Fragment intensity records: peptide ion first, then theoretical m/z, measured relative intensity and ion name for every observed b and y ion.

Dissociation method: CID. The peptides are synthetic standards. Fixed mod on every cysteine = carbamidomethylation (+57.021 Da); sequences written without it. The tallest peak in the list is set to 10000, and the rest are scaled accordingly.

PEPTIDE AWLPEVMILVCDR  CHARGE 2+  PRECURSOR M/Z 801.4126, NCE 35
258.124 1500 (b2)
290.146 100 (y2)
371.208 1700 (b3)
450.177 1400 (y3)
503.265 300 (y8²⁺)
549.245 2200 (y4)
597.303 300 (b5)
616.312 5098 (y10²⁺)
662.329 1400 (y5)
672.854 2500 (y11²⁺)
696.372 1600 (b6)
765.894 1300 (y12²⁺)
775.413 1100 (y6)
827.412 600 (b7)
906.454 1500 (y7)
940.496 1200 (b8)
1005.522 500 (y8)
1053.580 1899 (b9)
1134.565 300 (y9)
1152.649 1300 (b10)
1231.617 10000 (y10)
1312.679 100 (b11)
1344.701 800 (y11)
1427.706 200 (b12)

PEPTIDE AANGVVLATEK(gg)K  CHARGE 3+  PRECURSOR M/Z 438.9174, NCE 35
143.081 1200 (b2)
147.113 100 (y1)
195.129 200 (y2²⁺)
257.124 300 (b3)
310.174 700 (y4²⁺)
314.146 200 (b4)
345.693 1200 (y5²⁺)
389.251 800 (y2)
402.235 900 (y6²⁺)
413.214 600 (b5)
451.769 900 (y7²⁺)
501.303 600 (y8²⁺)
512.283 1000 (b6)
518.293 900 (y3)
529.814 1700 (y9²⁺)
584.820 200 (b11²⁺)
586.835 10000 (y10²⁺)
619.341 2400 (y4)
622.354 1000 (y11²⁺)
625.367 800 (b7)
690.378 1400 (y5)
696.404 300 (b8)
803.462 400 (y6)
902.531 300 (y7)

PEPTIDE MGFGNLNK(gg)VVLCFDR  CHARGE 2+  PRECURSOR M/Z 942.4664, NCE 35
290.146 200 (y2)
336.138 100 (b3)
393.159 100 (b4)
437.214 2000 (y3)
454.737 100 (y7²⁺)
488.737 400 (b8²⁺)
507.202 200 (b5)
575.805 500 (y8²⁺)
597.245 7500 (y4)
620.286 600 (b6)
632.827 800 (y9²⁺)
689.369 200 (y10²⁺)
710.329 10000 (y5)
734.329 300 (b7)
774.901 1801 (y12²⁺)
797.897 400 (b13²⁺)
809.397 9399 (y6)
848.435 1600 (y13²⁺)
855.411 200 (b14²⁺)
876.946 1500 (y14²⁺)
908.466 5801 (y7)
976.467 1700 (b8)
1075.535 2900 (b9)
1150.604 2500 (y8)
1174.604 4199 (b10)
1264.647 4900 (y9)
1287.688 2900 (b11)
1377.731 1300 (y10)
1447.719 1000 (b12)
1491.774 700 (y11)
1548.795 500 (y12)
1594.787 200 (b13)
1709.814 1100 (b14)

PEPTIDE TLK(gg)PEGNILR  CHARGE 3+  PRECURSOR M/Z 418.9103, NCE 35
175.119 200 (y1)
201.147 200 (y3²⁺)
215.139 1700 (b2)
258.169 200 (y4²⁺)
277.668 100 (b4²⁺)
286.679 200 (y5²⁺)
288.203 1600 (y2)
342.190 600 (b5²⁺)
351.201 100 (y6²⁺)
370.701 200 (b6²⁺)
399.727 3999 (y7²⁺)
401.287 800 (y3)
427.722 100 (b7²⁺)
457.277 1899 (b3)
484.264 400 (b8²⁺)
515.330 300 (y4)
520.796 10000 (y8²⁺)
572.352 1600 (y5)
577.338 300 (y9²⁺)
683.372 300 (b5)

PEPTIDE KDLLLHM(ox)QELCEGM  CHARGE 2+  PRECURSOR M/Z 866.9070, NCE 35
336.122 154 (y3)
357.213 615 (b3)
470.297 1230 (b4)
496.153 2153 (y4)
498.271 154 (b8²⁺)
562.792 308 (b9²⁺)
583.381 3230 (b5)
609.237 1230 (y5)
619.334 1230 (b10²⁺)
688.804 154 (y11²⁺)
699.349 4768 (b11²⁺)
720.440 3691 (b6)
738.280 769 (y6)
745.346 461 (y12²⁺)
763.871 10000 (b12²⁺)
792.381 6460 (b13²⁺)
802.859 2000 (y13²⁺)
995.534 1538 (b8)
1013.374 1384 (y8)
1124.577 2153 (b9)
1150.433 5078 (y9)
1237.661 4922 (b10)
1263.517 1846 (y10)
1376.601 461 (y11)
1397.692 615 (b11)
1489.685 615 (y12)
1604.712 461 (y13)

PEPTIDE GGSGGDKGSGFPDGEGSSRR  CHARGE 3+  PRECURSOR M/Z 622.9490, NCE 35
281.656 1600 (y5²⁺)
374.688 10000 (y7²⁺)
431.152 400 (b6)
432.202 200 (y8²⁺)
480.728 1300 (y9²⁺)
502.725 300 (b12²⁺)
505.284 300 (y4)
554.263 1600 (y10²⁺)
559.247 700 (b7)
560.239 300 (b13²⁺)
562.306 800 (y5)
582.773 1899 (y11²⁺)
588.749 200 (b14²⁺)
616.269 400 (b8)
653.271 100 (b15²⁺)
654.800 3601 (y13²⁺)
703.301 400 (b9)
718.847 3301 (y14²⁺)
748.370 700 (y7)
760.322 300 (b10)
768.813 200 (b18²⁺)
776.361 900 (y15²⁺)
804.872 600 (y16²⁺)
833.382 1000 (y17²⁺)
846.864 800 (b19²⁺)
863.397 100 (y8)
876.898 300 (y18²⁺)
907.390 800 (b11)
1119.470 1899 (b13)
1305.534 300 (b15)